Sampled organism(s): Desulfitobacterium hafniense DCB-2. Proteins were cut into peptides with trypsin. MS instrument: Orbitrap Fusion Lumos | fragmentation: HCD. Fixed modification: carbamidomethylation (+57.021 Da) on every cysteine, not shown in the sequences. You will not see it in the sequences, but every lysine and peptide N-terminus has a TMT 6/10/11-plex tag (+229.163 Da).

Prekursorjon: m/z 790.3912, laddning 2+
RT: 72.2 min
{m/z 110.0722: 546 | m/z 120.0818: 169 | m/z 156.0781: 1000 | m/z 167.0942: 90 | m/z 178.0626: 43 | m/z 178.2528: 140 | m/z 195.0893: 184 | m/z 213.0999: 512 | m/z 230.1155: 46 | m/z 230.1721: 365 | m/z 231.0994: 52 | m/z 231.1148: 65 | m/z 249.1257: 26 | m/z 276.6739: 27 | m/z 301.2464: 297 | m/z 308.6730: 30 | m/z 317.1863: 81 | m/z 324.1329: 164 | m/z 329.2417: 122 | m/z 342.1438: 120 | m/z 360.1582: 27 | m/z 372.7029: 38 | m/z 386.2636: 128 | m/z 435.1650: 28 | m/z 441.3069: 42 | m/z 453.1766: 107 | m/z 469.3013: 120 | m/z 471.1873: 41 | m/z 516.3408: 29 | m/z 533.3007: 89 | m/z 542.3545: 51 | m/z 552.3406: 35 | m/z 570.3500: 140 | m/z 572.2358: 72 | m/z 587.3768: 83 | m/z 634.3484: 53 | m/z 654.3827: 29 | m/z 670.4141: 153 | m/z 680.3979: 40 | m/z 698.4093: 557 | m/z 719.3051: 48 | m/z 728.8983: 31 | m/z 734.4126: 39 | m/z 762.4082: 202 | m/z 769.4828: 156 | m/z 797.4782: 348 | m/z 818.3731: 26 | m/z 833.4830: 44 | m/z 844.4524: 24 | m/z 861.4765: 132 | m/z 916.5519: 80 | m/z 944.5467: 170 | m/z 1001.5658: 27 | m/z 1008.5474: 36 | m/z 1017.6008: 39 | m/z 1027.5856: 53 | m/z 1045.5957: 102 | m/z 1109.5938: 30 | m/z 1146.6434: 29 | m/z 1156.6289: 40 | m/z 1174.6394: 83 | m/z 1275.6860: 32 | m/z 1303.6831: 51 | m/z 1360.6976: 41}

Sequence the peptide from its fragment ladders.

With a charge of 2+, the precursor at m/z 790.3912 amounts to 1578.768 Da as a neutral molecule.

y series, reading in from the C-terminus, initial value water plus a proton (19.018):
y1 156.0781: +137.0603 = H
y2 213.0999: +57.0218 = G
y3 342.1438: +129.0439 = E
y4 471.1873: +129.0435 = E
y5 572.2358: +101.0485 = T
y6 719.3051: +147.0693 = F
y7 818.3731: +99.0680 = V
MH+ minus the last y ion: 761.40 = a gap that this step does not resolve

b ions read from the N-terminal end; the starting point is a proton (1.007):
b1 329.2417: +328.2344 = V with the terminal +229.16
b2 386.2636: +57.0219 = G
b3 533.3007: +147.0371 = M(+15.99)
b4 634.3484: +101.0477 = T
b5 762.4082: +128.0598 = Q
b6 861.4765: +99.0683 = V
b7 1008.5474: +147.0709 = F
b8 1109.5938: +101.0464 = T

The match is the peptide VGM[Oxidation]TQVFTEEGH. Its calculated mass is 1578.755 Da.

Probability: 99%
Matched peaks:
- immonium H, 110.0722
- immonium F, 120.0818
- y1, 156.0781
- y2-H2O, 195.0893
- y2, 213.0999
- int. TQ, 230.1155
- tag ion, 230.1721
- int. TE, 231.0994
- int. FT-H2O, 231.1148
- int. FT, 249.1257
- a1, 301.2464
- y3-H2O, 324.1329
- b1, 329.2417
- y3, 342.1438
- y6^2, 360.1582
- b2, 386.2636
- y4-H2O, 453.1766
- b3-CH4SO, 469.3013
- y4, 471.1873
- b3, 533.3007
- b4-CH4SO, 570.3500
- y5, 572.2358
- b4, 634.3484
- b5-CH4SO, 698.4093
- y6, 719.3051
- a5, 734.4126
- b5, 762.4082
- b6-CH4SO, 797.4782
- y7, 818.3731
- a6, 833.4830
- b6-NH3, 844.4524
- b6, 861.4765
- b7-CH4SO, 944.5467
- b7, 1008.5474
- b8-CH4SO, 1045.5957
- b8, 1109.5938
- b9-CH4SO, 1174.6394
- b10-CH4SO, 1303.6831
- b11-CH4SO, 1360.6976